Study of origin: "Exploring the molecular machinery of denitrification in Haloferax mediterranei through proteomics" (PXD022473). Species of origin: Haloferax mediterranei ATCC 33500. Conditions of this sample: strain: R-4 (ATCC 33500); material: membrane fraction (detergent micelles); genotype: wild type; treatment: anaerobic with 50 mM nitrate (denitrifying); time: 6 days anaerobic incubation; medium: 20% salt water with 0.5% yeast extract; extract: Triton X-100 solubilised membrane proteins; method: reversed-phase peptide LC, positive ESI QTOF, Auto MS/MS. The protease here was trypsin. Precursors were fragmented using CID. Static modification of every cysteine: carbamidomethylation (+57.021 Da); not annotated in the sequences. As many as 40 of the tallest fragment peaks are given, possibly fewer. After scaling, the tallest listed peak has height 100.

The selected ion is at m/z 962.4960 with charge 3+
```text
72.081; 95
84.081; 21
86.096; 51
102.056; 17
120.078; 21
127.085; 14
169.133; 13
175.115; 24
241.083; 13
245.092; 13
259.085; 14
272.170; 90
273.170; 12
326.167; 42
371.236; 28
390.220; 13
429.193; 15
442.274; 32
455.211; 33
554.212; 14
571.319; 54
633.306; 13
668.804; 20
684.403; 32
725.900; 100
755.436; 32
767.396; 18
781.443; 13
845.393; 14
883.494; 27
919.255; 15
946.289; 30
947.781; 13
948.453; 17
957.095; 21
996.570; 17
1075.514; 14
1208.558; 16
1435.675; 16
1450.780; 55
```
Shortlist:
1. FNDEAFK(+43.01)ALEAGVPVEEIQAIEAVPR [0.35]
2. another sequence or form [0.65]
Observed mass: 2884.466 Da
Peak assignments: 72.081 [imm. V]; 86.096 [imm. L/I]; 102.056 [imm. E]; 120.078 [imm. F]; 175.115 [y1]; 245.092 [b2-NH3]; 272.170 [y2]; 326.167 [int. PVE]; 371.236 [y3]; 442.274 [y4]; 455.211 [int. PVEE]; 571.319 [y5]; 668.804 [b12 2+]; 684.403 [y6]; 725.900 [y13 2+]; 755.436 [y7]; 883.494 [y8]; 996.570 [y9]; 1208.558 [b10]; 1435.675 [b13]; 1450.780 [y13]